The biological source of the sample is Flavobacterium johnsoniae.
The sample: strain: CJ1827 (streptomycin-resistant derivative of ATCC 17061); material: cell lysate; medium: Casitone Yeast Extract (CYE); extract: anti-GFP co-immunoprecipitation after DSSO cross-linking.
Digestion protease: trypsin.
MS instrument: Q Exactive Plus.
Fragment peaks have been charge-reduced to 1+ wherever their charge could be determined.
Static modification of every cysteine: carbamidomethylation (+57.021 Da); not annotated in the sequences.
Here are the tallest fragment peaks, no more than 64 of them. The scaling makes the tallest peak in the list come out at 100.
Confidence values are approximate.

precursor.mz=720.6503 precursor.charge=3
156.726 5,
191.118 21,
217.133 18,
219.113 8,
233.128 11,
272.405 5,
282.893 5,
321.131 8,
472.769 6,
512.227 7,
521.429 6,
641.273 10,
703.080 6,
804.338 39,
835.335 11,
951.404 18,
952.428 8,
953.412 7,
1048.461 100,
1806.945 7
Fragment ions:
512.227,y4
641.273,y5 +E
804.338,y6 +Y
951.404,y7 +F
1048.461,y8 +P
219.113,b2 +AF
835.335,b7-NH3
191.118,a2
Sequence: AFENWFGPYPFYEDSYK
Assignment confidence: probable
Formula: C107H130N20O29
Monoisotopic mass: 2158.9313 Da
Explained intensity: 70%
Bond coverage: 6 of 16
Order not fixed by the main ion series: A1-F2, E3-Y9, D14-K17